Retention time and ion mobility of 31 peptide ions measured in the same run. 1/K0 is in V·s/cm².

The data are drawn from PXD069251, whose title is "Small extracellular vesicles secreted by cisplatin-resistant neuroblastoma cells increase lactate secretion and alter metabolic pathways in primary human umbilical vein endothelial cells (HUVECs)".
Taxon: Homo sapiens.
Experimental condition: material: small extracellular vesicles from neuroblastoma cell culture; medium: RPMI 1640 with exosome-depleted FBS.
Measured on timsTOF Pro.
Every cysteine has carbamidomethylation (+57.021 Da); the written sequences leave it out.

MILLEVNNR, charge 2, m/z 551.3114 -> 1/K0 0.886, RT 31.4 min
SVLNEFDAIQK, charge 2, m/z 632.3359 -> 1/K0 0.919, RT 34.5 min
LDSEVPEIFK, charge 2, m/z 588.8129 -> 1/K0 0.893, RT 36.1 min
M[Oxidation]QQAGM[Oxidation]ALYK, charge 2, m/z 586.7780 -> 1/K0 0.898, RT 12.1 min
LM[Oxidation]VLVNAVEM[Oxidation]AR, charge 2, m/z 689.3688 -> 1/K0 0.988, RT 32.1 min
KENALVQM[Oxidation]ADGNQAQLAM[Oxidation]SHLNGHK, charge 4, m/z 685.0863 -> 1/K0 0.886, RT 18.5 min
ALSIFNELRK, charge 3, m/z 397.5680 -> 1/K0 0.728, RT 31.9 min
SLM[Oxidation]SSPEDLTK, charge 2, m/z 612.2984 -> 1/K0 0.895, RT 18.5 min
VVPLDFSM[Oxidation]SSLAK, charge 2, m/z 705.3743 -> 1/K0 0.978, RT 35.6 min
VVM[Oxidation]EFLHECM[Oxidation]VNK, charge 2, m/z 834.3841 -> 1/K0 1.081, RT 21.2 min
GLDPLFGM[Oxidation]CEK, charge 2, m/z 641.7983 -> 1/K0 0.918, RT 32.2 min
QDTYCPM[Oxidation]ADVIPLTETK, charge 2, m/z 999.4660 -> 1/K0 1.135, RT 34.5 min
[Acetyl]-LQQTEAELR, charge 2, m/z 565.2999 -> 1/K0 0.896, RT 20.8 min
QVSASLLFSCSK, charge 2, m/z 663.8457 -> 1/K0 0.942, RT 32.6 min
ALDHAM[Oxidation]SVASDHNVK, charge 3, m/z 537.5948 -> 1/K0 0.849, RT 9.9 min
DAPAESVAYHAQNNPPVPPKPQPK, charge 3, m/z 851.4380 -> 1/K0 0.978, RT 19.7 min
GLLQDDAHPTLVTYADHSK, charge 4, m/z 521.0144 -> 1/K0 0.822, RT 27.0 min
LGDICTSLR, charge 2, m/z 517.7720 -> 1/K0 0.846, RT 24.0 min
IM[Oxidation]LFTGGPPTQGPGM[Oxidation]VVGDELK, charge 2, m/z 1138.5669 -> 1/K0 1.259, RT 42.0 min
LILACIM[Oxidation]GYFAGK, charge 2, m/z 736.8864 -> 1/K0 1.008, RT 47.1 min
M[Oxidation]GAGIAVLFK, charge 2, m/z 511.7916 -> 1/K0 0.838, RT 36.1 min
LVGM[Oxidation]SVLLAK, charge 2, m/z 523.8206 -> 1/K0 0.858, RT 27.5 min
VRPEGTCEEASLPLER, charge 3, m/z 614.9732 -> 1/K0 0.837, RT 22.0 min
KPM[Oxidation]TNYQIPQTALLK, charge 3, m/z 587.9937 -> 1/K0 0.788, RT 28.2 min
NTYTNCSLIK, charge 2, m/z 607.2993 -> 1/K0 0.907, RT 19.6 min
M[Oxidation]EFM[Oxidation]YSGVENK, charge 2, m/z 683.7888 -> 1/K0 0.945, RT 19.1 min
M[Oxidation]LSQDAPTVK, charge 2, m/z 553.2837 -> 1/K0 0.880, RT 13.5 min
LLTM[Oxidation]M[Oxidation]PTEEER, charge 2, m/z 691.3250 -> 1/K0 0.946, RT 16.0 min
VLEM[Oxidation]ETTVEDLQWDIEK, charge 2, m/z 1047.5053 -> 1/K0 1.175, RT 41.5 min
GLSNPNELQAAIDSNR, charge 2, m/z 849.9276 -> 1/K0 1.050, RT 30.4 min
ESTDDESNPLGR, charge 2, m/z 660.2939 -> 1/K0 0.909, RT 15.1 min